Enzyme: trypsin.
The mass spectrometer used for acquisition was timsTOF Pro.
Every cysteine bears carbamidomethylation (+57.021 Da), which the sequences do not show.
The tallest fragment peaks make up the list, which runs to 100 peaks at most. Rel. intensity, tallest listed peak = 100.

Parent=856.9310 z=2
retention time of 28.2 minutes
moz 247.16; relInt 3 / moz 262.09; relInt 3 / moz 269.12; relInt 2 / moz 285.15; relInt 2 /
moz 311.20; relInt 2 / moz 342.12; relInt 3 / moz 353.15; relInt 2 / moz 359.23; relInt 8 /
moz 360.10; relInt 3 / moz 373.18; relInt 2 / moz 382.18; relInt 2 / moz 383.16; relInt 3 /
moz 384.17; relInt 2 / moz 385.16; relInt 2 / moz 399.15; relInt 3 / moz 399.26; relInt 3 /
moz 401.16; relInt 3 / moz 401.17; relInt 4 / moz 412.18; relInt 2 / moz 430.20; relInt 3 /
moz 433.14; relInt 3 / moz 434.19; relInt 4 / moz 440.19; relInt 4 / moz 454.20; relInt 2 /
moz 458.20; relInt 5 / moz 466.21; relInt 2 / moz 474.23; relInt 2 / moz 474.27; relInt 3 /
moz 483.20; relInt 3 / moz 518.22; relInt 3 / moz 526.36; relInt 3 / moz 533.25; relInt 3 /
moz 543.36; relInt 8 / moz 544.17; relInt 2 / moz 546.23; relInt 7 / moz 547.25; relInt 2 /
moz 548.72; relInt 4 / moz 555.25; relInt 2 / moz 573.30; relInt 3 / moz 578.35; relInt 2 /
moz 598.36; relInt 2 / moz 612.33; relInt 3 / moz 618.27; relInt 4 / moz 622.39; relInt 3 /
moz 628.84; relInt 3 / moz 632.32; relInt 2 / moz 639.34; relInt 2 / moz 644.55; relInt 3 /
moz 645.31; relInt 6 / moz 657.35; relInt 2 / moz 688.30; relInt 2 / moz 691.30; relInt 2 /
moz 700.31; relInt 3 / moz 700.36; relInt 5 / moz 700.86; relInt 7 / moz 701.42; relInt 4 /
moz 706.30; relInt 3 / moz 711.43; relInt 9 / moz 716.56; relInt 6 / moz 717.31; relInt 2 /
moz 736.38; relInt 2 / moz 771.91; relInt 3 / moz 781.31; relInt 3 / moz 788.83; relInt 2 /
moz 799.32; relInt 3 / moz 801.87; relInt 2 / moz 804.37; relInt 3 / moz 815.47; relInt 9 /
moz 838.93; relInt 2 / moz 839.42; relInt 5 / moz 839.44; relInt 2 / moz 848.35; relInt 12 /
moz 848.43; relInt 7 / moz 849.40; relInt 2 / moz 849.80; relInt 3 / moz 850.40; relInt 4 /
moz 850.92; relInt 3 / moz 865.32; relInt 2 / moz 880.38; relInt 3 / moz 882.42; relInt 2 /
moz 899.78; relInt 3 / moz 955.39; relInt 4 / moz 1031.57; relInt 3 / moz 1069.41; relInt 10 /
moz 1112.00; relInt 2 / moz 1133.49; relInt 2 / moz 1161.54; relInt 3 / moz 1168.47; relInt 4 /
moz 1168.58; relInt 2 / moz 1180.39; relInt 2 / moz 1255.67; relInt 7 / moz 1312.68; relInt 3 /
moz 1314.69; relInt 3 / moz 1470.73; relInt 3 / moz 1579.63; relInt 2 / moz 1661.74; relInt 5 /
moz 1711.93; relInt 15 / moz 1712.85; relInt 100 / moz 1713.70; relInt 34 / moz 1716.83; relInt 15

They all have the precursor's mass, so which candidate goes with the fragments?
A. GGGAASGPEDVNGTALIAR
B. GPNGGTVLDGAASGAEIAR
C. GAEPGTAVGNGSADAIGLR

A: GGGAASGPEDVNGTALIAR. Tally of matched b and y ions: 12 for A, 3 for B and 1 for C.

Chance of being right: 99%
Peak identities: 359.23 -> y3 | 383.16 -> b6-H2O | 401.17 -> b6 | 440.19 -> b7-H2O | 458.20 -> b7 | 543.36 -> y5 | 555.25 -> b8 | 700.36 -> y14 2+ | 701.42 -> y7 | 781.31 -> b10-H2O | 799.32 -> b10 | 815.47 -> y8 | 848.43 -> prec-NH3 2+ | 880.38 -> b11-H2O | 1255.67 -> y12 | 1312.68 -> y13 | 1470.73 -> y15 | 1712.85 -> prec